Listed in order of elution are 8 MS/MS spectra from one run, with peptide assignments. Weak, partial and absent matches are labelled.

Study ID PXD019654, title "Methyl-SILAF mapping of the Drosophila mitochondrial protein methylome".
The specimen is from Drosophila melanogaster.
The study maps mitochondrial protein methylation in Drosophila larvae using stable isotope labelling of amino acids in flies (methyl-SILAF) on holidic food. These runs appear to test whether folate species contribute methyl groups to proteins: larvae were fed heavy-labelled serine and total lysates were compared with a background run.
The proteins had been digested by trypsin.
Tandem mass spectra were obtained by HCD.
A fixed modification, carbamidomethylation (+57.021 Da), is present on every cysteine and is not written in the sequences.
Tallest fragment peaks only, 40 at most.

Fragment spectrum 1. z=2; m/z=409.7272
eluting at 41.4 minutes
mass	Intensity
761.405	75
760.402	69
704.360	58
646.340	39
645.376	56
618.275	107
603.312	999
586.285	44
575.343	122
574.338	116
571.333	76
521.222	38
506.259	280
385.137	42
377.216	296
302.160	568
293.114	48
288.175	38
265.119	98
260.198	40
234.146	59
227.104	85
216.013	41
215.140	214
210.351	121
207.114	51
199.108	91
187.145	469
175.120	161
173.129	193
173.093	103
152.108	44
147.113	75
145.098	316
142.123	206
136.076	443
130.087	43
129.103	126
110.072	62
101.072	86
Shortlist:
#1 ITPETTR at M+1: near certain, 99%
Molecular formula: C34H60N10O13
Labelled peaks: y1 175.120; a2 187.145; int. TP 199.108; b2 215.140; int. PE 227.104; y5++ 302.160; y3 377.216; y4 506.259; y5-NH3 586.285; y5 603.312; y6 704.360

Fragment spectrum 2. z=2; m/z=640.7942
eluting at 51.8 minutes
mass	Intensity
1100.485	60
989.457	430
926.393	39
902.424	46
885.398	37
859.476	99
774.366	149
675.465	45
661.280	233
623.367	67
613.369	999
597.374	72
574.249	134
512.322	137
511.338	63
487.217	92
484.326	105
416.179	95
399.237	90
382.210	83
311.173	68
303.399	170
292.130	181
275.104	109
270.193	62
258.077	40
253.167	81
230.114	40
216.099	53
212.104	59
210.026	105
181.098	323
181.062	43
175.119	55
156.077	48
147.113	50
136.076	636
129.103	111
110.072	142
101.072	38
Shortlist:
#1 YQSQLSSAGD(-h2o)DK: toss-up, 45%
#2 YQSQLSSAGDD(-h2o)K: toss-up, 45%
Same sequence; the site is what is uncertain.
Labelled peaks, assuming the first: Q immonium 101.072; y1-H2O 129.103; Y immonium 136.076; y1 147.113; int. QS 216.099; b2-NH3 275.104; b2 292.130; y4 416.179; y5 487.217; y6 574.249; y7 661.280; y8 774.366; y9-NH3 885.398; y9 902.424; y10 989.457; y11-NH3 1100.485

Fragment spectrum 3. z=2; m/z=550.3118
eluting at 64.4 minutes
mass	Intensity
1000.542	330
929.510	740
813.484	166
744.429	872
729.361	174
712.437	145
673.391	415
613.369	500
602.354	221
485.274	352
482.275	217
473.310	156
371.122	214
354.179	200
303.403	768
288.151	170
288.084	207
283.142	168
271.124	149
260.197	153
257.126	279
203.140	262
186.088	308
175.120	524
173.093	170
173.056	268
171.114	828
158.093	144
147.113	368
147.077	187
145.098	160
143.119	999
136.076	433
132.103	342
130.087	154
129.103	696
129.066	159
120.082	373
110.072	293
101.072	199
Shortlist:
#1 VAGQAAENVLK: near certain, 99%
Molecular formula: C47H82N14O16
Labelled peaks: Q immonium 101.072; y1-H2O 129.103; y1-NH3 130.087; a2 143.119; y1 147.113; b2 171.114; int. AGQ 257.126; y2 260.197; y4 473.310; y5 602.354; y6 673.391; y7 744.429; y9 929.510; y10 1000.542

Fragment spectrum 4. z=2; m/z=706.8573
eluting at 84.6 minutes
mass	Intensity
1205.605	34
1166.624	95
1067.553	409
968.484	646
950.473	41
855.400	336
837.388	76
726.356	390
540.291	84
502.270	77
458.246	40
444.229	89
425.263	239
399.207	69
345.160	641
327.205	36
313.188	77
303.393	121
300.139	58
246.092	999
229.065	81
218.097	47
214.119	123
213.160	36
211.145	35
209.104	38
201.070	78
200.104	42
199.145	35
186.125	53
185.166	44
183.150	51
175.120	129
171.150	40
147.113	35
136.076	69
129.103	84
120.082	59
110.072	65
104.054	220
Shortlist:
#1 MNVVLEGEDHIR at M+1: near certain, 99%
Molecular formula: C59H98N18O20S
Labelled peaks: M immonium 104.054; H immonium 110.072; int. VV-CO 171.150; y1 175.120; int. VL-CO 185.166; int. NV-CO 186.125; int. VV 199.145; int. VL 213.160; int. NV 214.119; a2 218.097; b2-NH3 229.065; b2 246.092; int. NVV 313.188; b3 345.160; y3 425.263; b4 444.229; y4 540.291; y6 726.356; y7-H2O 837.388; y7 855.400; y8-H2O 950.473; y8 968.484; y9 1067.553; y10 1166.624

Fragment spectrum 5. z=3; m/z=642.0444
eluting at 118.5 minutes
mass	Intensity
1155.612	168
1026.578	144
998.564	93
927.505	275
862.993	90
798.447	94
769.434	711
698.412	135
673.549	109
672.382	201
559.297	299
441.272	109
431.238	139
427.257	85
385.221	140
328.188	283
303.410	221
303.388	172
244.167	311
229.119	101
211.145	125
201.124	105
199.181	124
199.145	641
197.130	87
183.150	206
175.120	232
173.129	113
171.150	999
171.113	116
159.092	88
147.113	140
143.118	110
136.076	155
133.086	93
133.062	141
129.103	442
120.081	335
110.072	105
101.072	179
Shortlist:
#1 VVVDLLKEVGTPLQQQR at M+2: near certain, 99%
Molecular formula: C85H148N24O26
Labelled peaks: Q immonium 101.072; a2 171.150; y1 175.120; int. PL-CO 183.150; b2 199.145; int. DL-CO 201.124; int. PL 211.145; int. DL 229.119; int. VDL 328.188; y6++ 385.221; int. VVDL 427.257; y3 431.238; int. VDLL 441.272; y4 559.297; y5 672.382; y6 769.434; y8 927.505; y9 1026.578; y10 1155.612

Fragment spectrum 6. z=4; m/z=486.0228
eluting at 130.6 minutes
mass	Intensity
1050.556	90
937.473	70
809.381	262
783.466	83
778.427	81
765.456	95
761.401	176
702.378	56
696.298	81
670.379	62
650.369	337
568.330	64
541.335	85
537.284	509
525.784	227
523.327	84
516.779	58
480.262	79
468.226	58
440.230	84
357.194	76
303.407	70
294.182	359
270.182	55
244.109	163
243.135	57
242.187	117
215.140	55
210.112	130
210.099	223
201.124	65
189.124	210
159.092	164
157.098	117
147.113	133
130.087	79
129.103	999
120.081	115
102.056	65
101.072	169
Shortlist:
#1 IKLNHTLN(deam)DLQIGWFK: toss-up, 50%
#2 IKLN(deam)HTLNDLQIGWFK: toss-up, 45%
Same sequence; the site is what is uncertain.
Labelled peaks, assuming the first: Q immonium 101.072; F immonium 120.081; y1-H2O 129.103; y1-NH3 130.087; y1 147.113; W immonium 159.092; int. TL 215.140; b2 242.187; int. GW 244.109; y2 294.182; int. IGW 357.194; y3 480.262; b9-H2O++ 516.779; b9++ 525.784; y4 537.284; y5 650.369; y6-NH3 761.401; y6 778.427; b9 1050.556

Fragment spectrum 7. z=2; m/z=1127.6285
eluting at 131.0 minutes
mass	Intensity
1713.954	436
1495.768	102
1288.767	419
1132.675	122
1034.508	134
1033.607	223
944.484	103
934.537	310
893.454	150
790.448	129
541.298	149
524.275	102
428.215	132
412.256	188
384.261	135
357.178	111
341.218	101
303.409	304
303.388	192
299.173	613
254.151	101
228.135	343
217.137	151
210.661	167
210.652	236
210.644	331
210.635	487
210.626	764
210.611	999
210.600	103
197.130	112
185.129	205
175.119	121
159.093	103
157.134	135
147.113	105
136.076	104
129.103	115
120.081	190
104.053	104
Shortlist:
#1 ALNLEPDNVGVVVFGNDKLIK: very likely, 90%
Molecular formula: C102H168N26O31
Labelled peaks: F immonium 120.081; y1-H2O 129.103; y1 147.113; a2 157.134; b2 185.129; b3 299.173; int. LNL 341.218; int. NLE 357.178; a4 384.261; b4 412.256; b5-NH3 524.275; b5 541.298; y8 934.537; y9 1033.607; y10 1132.675; y12 1288.767; y16 1713.954

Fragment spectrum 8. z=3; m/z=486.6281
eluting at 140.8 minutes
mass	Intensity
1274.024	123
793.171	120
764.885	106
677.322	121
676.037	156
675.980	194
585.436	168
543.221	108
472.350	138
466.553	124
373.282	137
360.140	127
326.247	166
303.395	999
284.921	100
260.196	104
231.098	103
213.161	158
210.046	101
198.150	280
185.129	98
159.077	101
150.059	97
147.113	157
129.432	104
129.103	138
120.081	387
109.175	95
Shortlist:
#1 TEEIFGPVLVILK: near certain, 99%
Molecular formula: C70H116N14O19
Labelled peaks: F immonium 120.081; y1-H2O 129.103; y1 147.113; b2 231.098; y2 260.196; int. LVI 326.247; b3 360.140; y3 373.282; y4 472.350; y5 585.436; b6 677.322